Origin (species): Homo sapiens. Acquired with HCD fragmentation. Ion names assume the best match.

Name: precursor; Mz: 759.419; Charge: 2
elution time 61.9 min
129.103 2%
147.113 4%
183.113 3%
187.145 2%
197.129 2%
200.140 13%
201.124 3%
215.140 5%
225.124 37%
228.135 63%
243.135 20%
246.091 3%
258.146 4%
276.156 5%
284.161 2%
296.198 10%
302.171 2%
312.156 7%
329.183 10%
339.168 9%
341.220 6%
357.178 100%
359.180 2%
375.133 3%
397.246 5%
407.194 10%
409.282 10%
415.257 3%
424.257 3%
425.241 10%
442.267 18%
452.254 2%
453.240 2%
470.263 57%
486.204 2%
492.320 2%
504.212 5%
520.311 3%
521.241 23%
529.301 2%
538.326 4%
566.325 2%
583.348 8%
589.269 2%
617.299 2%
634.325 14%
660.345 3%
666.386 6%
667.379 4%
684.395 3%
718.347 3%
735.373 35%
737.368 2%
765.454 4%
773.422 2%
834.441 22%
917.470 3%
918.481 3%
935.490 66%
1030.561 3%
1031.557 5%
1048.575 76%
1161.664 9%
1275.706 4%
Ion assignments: y1 +K (147.113) | y2 +E (276.156) | y3 +M (407.194) | y4 +N (521.241) | y5 +L (634.325) | y6 +T (735.373) | y7 +V (834.441) | y8 +T (935.490) | y9 +I (1048.575) | y10 +I (1161.664) | y11 +N (1275.706) | b2 +(ac)-SL (243.135) | b3 +N (357.178) | b4 +I (470.263) | b5 +I (583.348) | b6 +T (684.395) | y1-H2O (129.103) | y2-H2O (258.146) | y4-NH3 (504.212) | y5-NH3 (617.299) | y6-NH3 (718.347) | y9-H2O (1030.561) | y9-NH3 (1031.557) | b2-H2O (225.124) | b3-H2O (339.168) | b4-H2O (452.254) | b4-NH3 (453.240) | b5-NH3 (566.325) | b6-H2O (666.386) | b7-H2O (765.454) | a2 (215.140) | a3 (329.183) | a4 (442.267) | TV-H2O internal (183.113) | LN-CO internal (200.140) | TV internal (201.124) | LN internal (228.135) | NM internal (246.091) | TVT-H2O internal (284.161) | TVT internal (302.171) | LNI internal (341.220) | NME internal (375.133) | ITVT internal (415.257)
Top hit: (ac)-SLNIITVTLNMEK
Posterior probability: 0.99
Elemental formula: C66H116N16O22S | Intensity explained: 89% | Cleavages seen: 11 of 12 | Order not fixed by the main ion series: S1-L2